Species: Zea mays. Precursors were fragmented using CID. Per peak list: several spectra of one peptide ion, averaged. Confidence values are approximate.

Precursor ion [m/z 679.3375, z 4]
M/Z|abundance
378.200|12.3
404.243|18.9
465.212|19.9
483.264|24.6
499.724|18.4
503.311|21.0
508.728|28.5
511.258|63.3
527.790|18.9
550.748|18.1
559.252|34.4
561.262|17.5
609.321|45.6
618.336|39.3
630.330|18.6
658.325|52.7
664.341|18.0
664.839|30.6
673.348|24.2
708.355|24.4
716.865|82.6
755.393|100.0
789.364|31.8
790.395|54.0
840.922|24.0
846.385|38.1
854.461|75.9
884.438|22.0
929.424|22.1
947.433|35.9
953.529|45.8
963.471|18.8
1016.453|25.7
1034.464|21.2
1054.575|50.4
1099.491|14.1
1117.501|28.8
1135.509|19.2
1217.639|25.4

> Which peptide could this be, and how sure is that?
PIYHFMGTSTFSQYTVVHDVSVAK
Chance of being right: 0.99
Alternatives: none close

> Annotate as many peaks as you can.
378.200: y7(2+); 404.243: y4; 465.212: b8-18(2+); 483.264: a4; 503.311: y5; 508.728: b9-18(2+); 511.258: b4; 527.790: y10(2+); 559.252: b10-18(2+); 609.321: y11(2+); 618.336: y6; 630.330: a5; 658.325: b5; 664.341: y12-18(2+); 664.839: y12-17(2+); 673.348: y12(2+); 708.355: y13-17(2+); 716.865: y13(2+); 755.393: y7; 789.364: b6; 790.395: y14(2+); 840.922: y15(2+); 846.385: b7; 854.461: y8; 884.438: y16(2+); 929.424: b8-18; 947.433: b8; 953.529: y9; 963.471: y18(2+); 1016.453: b9-18; 1034.464: b9; 1054.575: y10; 1117.501: b10-18; 1135.509: b10; 1217.639: y11

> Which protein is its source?
Alcohol dehydrogenase class-3 (FDH, P93629), residues 141 to 164.

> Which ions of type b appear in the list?
b4, b5, b6, b7, b8, b9 and b10.

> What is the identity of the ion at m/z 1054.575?
For m/z 1054.575, the assignment is y10: the last 10 residues (TVVHDVSVAK), charge 1+.